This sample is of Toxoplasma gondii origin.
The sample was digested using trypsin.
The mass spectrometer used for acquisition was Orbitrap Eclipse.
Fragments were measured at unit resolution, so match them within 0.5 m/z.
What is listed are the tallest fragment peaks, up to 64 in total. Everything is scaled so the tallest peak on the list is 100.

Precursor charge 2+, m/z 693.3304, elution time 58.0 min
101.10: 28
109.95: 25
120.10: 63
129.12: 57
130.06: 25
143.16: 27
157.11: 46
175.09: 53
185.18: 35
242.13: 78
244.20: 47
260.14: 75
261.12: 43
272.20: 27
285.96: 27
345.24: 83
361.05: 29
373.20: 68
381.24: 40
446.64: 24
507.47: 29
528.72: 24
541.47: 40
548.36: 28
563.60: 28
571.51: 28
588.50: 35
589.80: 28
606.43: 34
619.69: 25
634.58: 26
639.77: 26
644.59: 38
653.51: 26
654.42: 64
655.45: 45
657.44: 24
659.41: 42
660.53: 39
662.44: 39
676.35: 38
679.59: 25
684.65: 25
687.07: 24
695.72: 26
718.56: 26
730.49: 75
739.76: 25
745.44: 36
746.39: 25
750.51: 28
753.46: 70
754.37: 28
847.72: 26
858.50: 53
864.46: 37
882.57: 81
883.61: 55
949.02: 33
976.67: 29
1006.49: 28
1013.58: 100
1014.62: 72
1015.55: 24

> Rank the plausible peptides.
{"DSGIMEVLC[Carbamidomethyl]HPK": "99%"}

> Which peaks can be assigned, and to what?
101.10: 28 n/a
109.95: 25 n/a
120.10: 63 n/a
129.12: 57 y(1)-H2O
130.06: 25 n/a
143.16: 27 n/a
157.11: 46 n/a
175.09: 53 a(2)
185.18: 35 b(2)-H2O
242.13: 78 b(3)-H2O
244.20: 47 y(2)
260.14: 75 b(3)
261.12: 43 n/a
272.20: 27 n/a
285.96: 27 n/a
345.24: 83 a(4)
361.05: 29 n/a
373.20: 68 b(4)
381.24: 40 y(3)
446.64: 24 n/a
507.47: 29 y(8)²⁺
528.72: 24 n/a
541.47: 40 n/a
548.36: 28 n/a
563.60: 28 n/a
571.51: 28 n/a
588.50: 35 n/a
589.80: 28 n/a
606.43: 34 n/a
619.69: 25 n/a
634.58: 26 n/a
639.77: 26 n/a
644.59: 38 n/a
653.51: 26 n/a
654.42: 64 y(5)
655.45: 45 n/a
657.44: 24 n/a
659.41: 42 n/a
660.53: 39 n/a
662.44: 39 n/a
676.35: 38 n/a
679.59: 25 n/a
684.65: 25 prec-H2O²⁺
687.07: 24 n/a
695.72: 26 n/a
718.56: 26 n/a
730.49: 75 n/a
739.76: 25 n/a
745.44: 36 n/a
746.39: 25 n/a
750.51: 28 n/a
753.46: 70 y(6)
754.37: 28 y(6)+i
847.72: 26 n/a
858.50: 53 n/a
864.46: 37 n/a
882.57: 81 y(7)
883.61: 55 y(7)+i
949.02: 33 n/a
976.67: 29 n/a
1006.49: 28 n/a
1013.58: 100 y(8)
1014.62: 72 y(8)+i
1015.55: 24 n/a

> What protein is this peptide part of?
Uncharacterized protein (TGME49_209200, S8GUR6), residues 475 to 486.